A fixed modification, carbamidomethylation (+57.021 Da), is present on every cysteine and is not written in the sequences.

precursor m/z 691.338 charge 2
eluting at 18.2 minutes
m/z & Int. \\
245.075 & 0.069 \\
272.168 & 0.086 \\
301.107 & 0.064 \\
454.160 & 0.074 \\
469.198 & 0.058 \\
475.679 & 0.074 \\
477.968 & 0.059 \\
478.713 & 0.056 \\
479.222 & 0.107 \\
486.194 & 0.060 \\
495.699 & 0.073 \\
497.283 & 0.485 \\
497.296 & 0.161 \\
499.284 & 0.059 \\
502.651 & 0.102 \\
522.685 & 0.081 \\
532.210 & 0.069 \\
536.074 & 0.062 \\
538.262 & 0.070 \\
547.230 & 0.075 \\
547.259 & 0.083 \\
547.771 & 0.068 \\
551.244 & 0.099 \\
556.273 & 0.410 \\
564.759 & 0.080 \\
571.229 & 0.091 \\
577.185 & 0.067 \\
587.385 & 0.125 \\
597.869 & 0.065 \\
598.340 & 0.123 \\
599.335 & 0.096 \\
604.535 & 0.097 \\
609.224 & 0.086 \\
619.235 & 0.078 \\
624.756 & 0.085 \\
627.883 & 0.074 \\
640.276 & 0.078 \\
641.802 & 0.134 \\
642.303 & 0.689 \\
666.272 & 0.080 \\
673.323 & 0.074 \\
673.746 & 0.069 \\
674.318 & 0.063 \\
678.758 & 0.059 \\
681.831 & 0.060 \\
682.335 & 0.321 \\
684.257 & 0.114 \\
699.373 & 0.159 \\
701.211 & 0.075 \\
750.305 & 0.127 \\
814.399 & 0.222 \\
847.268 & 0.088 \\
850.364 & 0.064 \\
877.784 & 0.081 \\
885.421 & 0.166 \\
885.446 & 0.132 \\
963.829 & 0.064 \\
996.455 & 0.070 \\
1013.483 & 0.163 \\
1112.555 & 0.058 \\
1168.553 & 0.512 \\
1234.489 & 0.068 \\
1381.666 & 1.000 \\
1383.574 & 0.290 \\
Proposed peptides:
  VNGPEADTTPGAPR, firm
Modified residues: none
Molecular formula: C57H92N18O22
Monoisotopic mass: 1380.6634 Da
Intensity explained: 46%
From protein: Localization factor PodJL (podJ, B8GXA0)
Location: 687-700
Protein's organism: Caulobacter vibrioides
Neutral mass: 1380.661 Da
Peptide ends: one end was not made by the enzyme
Order not fixed by the main ion series: P4-E5, P10-A12, P13-R14
Identified fragments:
y2: 272.168
b5-H2O: 479.222
y5: 497.283
y11-H2O²⁺: 547.259
b6-NH3: 551.244
y11²⁺: 556.273
y6: 598.340
y13²⁺: 641.802
b7-NH3: 666.272
parent-H2O²⁺: 682.335
y7: 699.373
y8: 814.399
y9: 885.446
y10-H2O: 996.455
y12: 1168.553
parent: 1381.666

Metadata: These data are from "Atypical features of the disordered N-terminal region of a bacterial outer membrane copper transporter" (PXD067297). Origin (species): Caulobacter vibrioides NA1000. The sample: strain: NA1000; medium: PYE. Digest: trypsin. Spectra were acquired on timsTOF Pro.